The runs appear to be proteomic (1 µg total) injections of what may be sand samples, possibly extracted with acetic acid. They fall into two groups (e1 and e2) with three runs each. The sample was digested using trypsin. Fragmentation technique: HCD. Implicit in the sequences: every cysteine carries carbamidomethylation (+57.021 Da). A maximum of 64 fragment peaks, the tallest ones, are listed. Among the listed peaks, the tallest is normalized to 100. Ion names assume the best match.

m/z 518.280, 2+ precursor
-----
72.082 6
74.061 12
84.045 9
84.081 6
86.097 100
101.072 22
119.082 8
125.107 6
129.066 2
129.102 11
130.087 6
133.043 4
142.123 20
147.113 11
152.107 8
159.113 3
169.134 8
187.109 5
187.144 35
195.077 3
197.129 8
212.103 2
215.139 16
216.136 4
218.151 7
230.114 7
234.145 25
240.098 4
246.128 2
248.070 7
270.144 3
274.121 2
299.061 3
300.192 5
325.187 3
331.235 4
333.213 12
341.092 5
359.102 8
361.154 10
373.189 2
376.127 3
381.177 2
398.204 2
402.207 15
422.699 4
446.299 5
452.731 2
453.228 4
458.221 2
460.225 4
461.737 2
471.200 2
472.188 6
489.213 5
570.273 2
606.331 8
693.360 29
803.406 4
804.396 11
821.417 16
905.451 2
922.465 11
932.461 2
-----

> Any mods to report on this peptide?
Nope.

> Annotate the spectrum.
147.11 y1 +K, 234.15 y2 +S, 333.21 y3 +V, 446.30 y4 +L, 606.33 y5 +C, 693.36 y6 +S, 821.42 y7 +Q, 922.47 y8 +T, 461.74 y8²⁺, 215.14 b2 +LT, 129.10 y1-H2O, 130.09 y1-NH3, 216.14 y2-H2O, 803.41 y7-H2O, 804.40 y7-NH3, 402.21 y7-H2O²⁺, 452.73 y8-H2O²⁺, 453.23 y8-NH3²⁺, 197.13 b2-H2O, 325.19 b3-H2O, 187.14 a2, 159.11 int(VS-CO), 187.11 int(VS), 212.10 int(TQ-H2O), 230.11 int(TQ), 246.13 int(CL-CO), 248.07 int(SC), 274.12 int(CL), 300.19 int(LVS), 361.15 int(SCL), 373.19 int(CLV), 376.13 int(QSC), 460.23 int(SCLV), 489.21 int(QSCL), 72.08 V immonium, 74.06 T immonium, 84.05 Q-NH3 immonium, 84.08 K-NH3 immonium, 86.10 L/I immonium, 101.07 Q immonium, 133.04 C(cam) immonium

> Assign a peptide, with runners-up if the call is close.
LTQSCLVSK, 0.99

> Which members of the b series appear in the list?
b2.